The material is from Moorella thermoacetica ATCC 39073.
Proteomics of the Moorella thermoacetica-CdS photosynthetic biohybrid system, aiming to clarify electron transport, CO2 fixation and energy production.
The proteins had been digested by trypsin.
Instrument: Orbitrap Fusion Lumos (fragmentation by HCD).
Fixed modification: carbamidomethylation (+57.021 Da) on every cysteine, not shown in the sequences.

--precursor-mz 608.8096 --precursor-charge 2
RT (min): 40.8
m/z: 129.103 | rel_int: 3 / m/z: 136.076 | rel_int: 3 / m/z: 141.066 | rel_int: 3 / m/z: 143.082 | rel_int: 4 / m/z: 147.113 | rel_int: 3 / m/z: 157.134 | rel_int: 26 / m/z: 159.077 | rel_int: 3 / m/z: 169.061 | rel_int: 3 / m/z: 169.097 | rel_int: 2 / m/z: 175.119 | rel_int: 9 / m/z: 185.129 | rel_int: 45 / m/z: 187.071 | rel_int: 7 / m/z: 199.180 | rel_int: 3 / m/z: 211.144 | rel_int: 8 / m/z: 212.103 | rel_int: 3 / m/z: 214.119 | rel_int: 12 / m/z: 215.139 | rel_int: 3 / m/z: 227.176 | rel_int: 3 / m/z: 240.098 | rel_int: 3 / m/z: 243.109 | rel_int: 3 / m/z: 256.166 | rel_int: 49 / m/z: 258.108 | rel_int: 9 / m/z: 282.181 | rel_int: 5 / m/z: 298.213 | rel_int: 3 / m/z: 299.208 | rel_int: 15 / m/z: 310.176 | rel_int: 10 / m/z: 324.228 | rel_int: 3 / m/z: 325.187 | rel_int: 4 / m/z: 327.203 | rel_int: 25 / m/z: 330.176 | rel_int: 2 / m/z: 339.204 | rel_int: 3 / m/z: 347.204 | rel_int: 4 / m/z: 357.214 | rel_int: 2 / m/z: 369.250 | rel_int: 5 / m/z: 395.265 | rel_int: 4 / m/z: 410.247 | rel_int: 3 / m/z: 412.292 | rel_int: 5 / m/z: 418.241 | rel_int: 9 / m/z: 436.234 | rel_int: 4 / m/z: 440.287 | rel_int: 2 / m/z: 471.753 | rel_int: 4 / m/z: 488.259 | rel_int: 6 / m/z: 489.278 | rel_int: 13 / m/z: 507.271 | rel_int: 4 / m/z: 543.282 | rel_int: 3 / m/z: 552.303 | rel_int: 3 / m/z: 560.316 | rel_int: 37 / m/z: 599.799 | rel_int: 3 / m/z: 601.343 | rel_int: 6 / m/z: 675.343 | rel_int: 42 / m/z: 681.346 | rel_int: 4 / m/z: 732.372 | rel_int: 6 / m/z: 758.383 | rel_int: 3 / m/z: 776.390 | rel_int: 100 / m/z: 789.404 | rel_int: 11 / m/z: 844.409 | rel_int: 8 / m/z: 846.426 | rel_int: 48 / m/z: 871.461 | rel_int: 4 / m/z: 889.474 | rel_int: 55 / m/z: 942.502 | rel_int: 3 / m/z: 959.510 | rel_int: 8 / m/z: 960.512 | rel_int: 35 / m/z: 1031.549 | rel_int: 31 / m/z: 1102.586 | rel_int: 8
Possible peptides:
  EGAIGGMIQANR, firm
Modifications: none
Chemical formula: C49H85N17O17S
Monoisotopic mass: 1215.6030 Da
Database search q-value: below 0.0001
Measured neutral mass: 1215.605 Da
Residues whose order the peaks leave open: E1-G2, G6-M7, Q9-N11
Labelled peaks: 175.119 (y(1)); 488.259 (y(4)); 601.343 (y(5)); 789.404 (y(7)); 846.426 (y(8)); 959.510 (y(9)); 187.071 (b(2)); 258.108 (b(3)); 169.061 (b(2)-H2O); 240.098 (b(3)-H2O); 159.077 (a(2)); 599.799 (p-H2O^2)
Likely interfering peptide: LAAALTDAAATAR, charge 2, m/z 608.34; its peaks: 185.129 (b(2)); 256.166 (b(3)); 327.203 (b(4)); 347.204 (y(3)); 418.241 (y(4)); 440.287 (b(5)); 489.278 (y(5)); 560.316 (y(6)); 675.343 (y(7)); 776.390 (y(8)); 889.474 (y(9)); 960.512 (y(10)); 1031.549 (y(11)); 1102.586 (y(12))